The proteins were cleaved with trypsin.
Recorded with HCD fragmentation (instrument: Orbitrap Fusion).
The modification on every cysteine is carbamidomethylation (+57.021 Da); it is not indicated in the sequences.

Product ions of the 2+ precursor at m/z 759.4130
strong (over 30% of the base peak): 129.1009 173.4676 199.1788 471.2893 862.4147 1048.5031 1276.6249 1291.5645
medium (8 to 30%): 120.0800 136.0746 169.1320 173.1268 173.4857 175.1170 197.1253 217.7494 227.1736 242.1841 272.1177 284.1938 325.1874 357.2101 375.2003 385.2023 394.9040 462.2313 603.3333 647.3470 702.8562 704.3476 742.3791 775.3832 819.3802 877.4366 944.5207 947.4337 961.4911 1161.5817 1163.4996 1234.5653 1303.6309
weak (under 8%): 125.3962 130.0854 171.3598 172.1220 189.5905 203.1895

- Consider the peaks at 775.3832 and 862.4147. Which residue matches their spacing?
  With a residue mass of 87.0320, serine (S) matches the gap of 87.0315.

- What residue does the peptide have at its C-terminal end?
  Arginine [R].

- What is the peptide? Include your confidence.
  LKDLSVSGDSLLDR (confidence 99%)

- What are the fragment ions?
  175.1170 [y1], 603.3333 [y5], 775.3832 [y7], 862.4147 [y8], 961.4911 [y9], 1048.5031 [y10], 1161.5817 [y11], 1276.6249 [y12], 702.8562 [y13++], 242.1841 [b2], 357.2101 [b3]
Probable second peptide in the scan: ILGADTGADLEETGR, 2+, precursor 759.37. Ions: 227.1736 [b2], 284.1938 [b3], 704.3476 [y6], 819.3802 [y7], 947.4337 [y9], 1163.4996 [y11], 1291.5645 [y13]